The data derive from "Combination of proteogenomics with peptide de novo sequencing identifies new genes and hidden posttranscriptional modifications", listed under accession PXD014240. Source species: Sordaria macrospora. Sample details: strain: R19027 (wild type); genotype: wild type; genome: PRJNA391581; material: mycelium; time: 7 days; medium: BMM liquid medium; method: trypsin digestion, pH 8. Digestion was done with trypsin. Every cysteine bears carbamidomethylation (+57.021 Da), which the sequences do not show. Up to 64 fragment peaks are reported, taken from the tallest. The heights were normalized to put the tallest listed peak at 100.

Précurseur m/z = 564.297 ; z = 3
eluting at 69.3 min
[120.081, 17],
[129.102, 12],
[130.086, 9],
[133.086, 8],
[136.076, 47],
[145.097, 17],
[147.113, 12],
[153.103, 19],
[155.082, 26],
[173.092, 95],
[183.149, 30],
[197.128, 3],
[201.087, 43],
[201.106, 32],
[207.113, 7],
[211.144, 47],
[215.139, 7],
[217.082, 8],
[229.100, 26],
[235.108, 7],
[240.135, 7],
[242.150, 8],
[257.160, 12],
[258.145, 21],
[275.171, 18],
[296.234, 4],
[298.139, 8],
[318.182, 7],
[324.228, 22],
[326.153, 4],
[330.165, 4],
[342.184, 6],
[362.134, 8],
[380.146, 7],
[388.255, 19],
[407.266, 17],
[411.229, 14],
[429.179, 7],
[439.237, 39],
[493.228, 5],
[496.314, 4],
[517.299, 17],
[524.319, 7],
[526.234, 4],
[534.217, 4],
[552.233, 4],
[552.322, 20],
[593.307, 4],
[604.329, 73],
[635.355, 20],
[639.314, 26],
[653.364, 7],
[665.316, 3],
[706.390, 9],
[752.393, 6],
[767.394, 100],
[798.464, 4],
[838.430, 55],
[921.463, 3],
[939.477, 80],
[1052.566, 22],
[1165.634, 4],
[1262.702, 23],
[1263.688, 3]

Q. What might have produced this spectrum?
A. AEPMPLITAYSEIQK
Confidence: 99%

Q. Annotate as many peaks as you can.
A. y1 (147.11), y2 (275.17), y3 (388.26), y4 (517.30), y5 (604.33), y6 (767.39), y7 (838.43), y8 (939.48), y9 (1052.57), y10 (1165.63), y11 (1262.70), b2 (201.09), b3 (298.14), b4 (429.18), b5 (526.23), b6 (639.31), b7 (752.39), y1-H2O (129.10), y1-NH3 (130.09), y2-H2O (257.16), y2-NH3 (258.15), y8-H2O (921.46), a2 (173.09), internal-PL-CO (183.15), internal-IT-H2O (197.13), internal-PM-CO (201.11), internal-AY-CO (207.11), internal-PL (211.14), internal-IT (215.14), internal-SE (217.08), internal-PM (229.10), internal-AY (235.11), internal-IQ (242.15), internal-PLI (324.23), internal-PMP (326.15), internal-SEI (330.17), internal-MPL (342.18), internal-YSE-H2O (362.13), internal-YSE (380.15), internal-PMPL (439.24), internal-YSEI (493.23), internal-PLITA (496.31), internal-PMPLI (552.32), internal-PMPLIT (653.36), Y immonium (136.08)

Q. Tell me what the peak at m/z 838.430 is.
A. Identity of m/z 838.430: y7 - the last 7 residues (AYSEIQK), charge 1+.

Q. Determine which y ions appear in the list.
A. y1, y2, y3, y4, y5, y6, y7, y8, y9, y10 and y11.